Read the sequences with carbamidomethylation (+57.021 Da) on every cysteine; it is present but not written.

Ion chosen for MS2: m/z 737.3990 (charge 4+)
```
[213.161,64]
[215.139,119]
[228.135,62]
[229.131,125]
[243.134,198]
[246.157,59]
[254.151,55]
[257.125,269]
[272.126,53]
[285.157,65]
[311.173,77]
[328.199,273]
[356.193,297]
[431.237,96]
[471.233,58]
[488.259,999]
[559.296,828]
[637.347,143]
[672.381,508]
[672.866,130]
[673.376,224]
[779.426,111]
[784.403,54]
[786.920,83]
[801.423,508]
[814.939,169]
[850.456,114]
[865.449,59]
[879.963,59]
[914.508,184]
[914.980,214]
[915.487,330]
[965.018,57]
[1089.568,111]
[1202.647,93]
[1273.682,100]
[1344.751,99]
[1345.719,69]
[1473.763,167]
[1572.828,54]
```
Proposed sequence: no peptide assigned

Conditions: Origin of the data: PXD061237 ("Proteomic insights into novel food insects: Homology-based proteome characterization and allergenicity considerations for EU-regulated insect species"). Experimental condition: material: dried whole insect powder. The peptides come from proteins digested with trypsin. Spectra from Q Exactive HF.